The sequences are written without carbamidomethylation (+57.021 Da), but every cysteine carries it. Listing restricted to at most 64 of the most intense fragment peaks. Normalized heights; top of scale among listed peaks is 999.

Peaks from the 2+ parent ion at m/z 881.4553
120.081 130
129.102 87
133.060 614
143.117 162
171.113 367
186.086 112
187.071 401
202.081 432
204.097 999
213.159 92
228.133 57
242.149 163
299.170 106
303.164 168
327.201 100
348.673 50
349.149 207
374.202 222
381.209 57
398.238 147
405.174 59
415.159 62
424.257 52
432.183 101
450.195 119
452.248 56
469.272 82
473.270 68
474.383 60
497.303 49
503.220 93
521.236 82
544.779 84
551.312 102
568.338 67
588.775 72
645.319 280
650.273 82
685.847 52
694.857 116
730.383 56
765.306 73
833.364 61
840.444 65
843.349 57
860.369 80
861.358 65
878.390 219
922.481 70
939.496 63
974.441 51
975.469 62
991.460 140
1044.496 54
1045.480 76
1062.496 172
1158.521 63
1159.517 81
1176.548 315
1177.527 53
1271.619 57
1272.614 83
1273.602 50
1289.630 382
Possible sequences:
1. SNFTAEDLLANLVAVAN	very strong
Monoisotopic mass: 1760.8945 Da; Precursor error: +0.9 ppm; Bonds covered: 15 of 16; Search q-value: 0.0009; Observed mass: 1760.896 Da; Specificity: one end was not made by the enzyme; Residues the ladder does not order: S1-N2
Peak assignments:
- y1, 133.060
- y2, 204.097
- y3, 303.164
- y4, 374.202
- y5, 473.270
- b2, 202.081
- b3, 349.149
- b4, 450.195
- b5, 521.236
- b6, 650.273
- b7, 765.306
- b8, 878.390
- b9, 991.460
- b10, 1062.496
- b11, 1176.548
- b12, 1289.630
- y2-H2O, 186.086
- y2-NH3, 187.071
- b4-H2O, 432.183
- b5-H2O, 503.220
- b8-H2O, 860.369
- b8-NH3, 861.358
- b9-NH3, 974.441
- b10-H2O, 1044.496
- b10-NH3, 1045.480
- b11-NH3, 1159.517
- b12-H2O, 1271.619
- b12-NH3, 1272.614
- int(VA-CO), 143.117
- int(VA), 171.113
- int(LV), 213.159
- int(NL), 228.133
- int(AVA), 242.149
- int(LAN), 299.170
- int(NLV), 327.201
- int(ANLV), 398.238
- immonium F, 120.081

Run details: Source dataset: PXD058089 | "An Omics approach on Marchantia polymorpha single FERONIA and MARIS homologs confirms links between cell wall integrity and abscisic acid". Taxon: Marchantia polymorpha. Experimental condition: run type: fraction series; material: thallus with rhizoids; pooled conditions: Tak-1, Tak-2, Mpfer-1, Mpmri-1; extract: strong cation exchange fractionation; fraction: SCX fraction 6. Proteins were cut into peptides with trypsin. The spectra come from Q Exactive Plus, and fragmentation was by HCD.